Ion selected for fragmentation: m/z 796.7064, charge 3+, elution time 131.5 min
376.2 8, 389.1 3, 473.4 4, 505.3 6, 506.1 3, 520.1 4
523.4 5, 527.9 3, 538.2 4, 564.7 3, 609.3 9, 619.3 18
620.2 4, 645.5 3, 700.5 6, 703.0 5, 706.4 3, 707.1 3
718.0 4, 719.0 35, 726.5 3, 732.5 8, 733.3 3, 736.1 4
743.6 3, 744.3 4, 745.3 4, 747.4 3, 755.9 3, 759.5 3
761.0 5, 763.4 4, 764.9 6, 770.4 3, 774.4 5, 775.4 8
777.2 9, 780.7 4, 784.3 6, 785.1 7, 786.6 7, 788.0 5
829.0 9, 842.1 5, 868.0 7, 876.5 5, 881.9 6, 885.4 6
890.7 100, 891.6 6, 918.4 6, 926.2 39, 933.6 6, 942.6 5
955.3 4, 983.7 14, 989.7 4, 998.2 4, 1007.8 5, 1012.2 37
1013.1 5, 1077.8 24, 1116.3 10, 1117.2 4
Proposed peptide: YAMGDAPDYDRSQWLNEK[TMT6plex] (very strong)
Backbone bonds with an ion: 11 of 17
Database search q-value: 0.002
Observed mass: 2387.097 Da
Fragment assignments:
y1 376.2
y2 505.3
y3 619.3
y4 732.5
y5 918.4
y12(2+) 890.7
y13(2+) 926.2
y14(2+) 983.7
y15(2+) 1012.2
y16(2+) 1077.8
y16(3+) 719.0
b5 538.2
b6 609.3
b7 706.4
b14(2+) 829.0
b5-H2O 520.1
y3 13C 620.2
y4 13C 733.3

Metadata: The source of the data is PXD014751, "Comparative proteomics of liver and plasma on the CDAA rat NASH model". The sample was sourced from Rattus norvegicus. Sample details: strain: Han Wistar (RjHan:WI); time: 12 weeks on diet; diet: CDAA and CSAA animals mixed in one TMT plex. Digestion was done with trypsin. The peptide ions were fragmented by CID; the mass spectrometer was Orbitrap Fusion Lumos. Expect fragment mass errors of up to 0.5 m/z.